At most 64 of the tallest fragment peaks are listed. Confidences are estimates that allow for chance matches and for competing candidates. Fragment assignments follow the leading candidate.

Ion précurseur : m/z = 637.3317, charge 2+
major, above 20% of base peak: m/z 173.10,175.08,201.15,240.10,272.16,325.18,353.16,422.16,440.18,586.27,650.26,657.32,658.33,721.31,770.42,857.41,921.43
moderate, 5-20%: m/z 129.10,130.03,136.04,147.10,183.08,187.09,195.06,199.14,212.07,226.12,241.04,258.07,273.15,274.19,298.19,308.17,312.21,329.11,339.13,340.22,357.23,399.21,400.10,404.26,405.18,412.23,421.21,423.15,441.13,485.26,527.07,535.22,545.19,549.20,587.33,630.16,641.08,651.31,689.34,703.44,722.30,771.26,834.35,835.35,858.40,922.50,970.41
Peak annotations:
175.08,y1+
274.19,y2+
421.21,y3+
549.20,y4+
650.26,y5+
721.31,y6+
834.35,y7+
921.43,y8+
240.10,b2+
353.16,b3+
440.18,b4+
703.44,y6-H2O+
422.16,b4-H2O+
535.22,b5-H2O+
212.07,a2+
325.18,a3+
412.23,a4+
441.13,b4+ 13C
651.31,y5+ 13C
722.30,y6+ 13C
922.50,y8+ 13C
Suggested sequence: (-nh3)-QQISLATQM(ox)VR
Est. probability: 99%
Lower-ranked matches: none
PTMs: ammonia loss on the N-terminus and oxidation on M9
Elemental formula: C53H92N16O18S
Monoisotopic mass: 1272.6496 Da
Explained intensity: 45%
Backbone bonds with an ion: 9 of 10
Species: Rattus norvegicus
Precursor neutral mass: 1272.649 Da

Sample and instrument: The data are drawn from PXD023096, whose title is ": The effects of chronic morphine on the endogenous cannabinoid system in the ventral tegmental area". The sample under study is from Rattus norvegicus. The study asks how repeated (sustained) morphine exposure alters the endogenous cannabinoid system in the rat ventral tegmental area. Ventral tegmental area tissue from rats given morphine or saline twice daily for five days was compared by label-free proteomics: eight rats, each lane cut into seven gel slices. Acquisition instrument: Orbitrap Fusion Lumos. Fragments were measured at unit resolution, so match them within 0.5 m/z.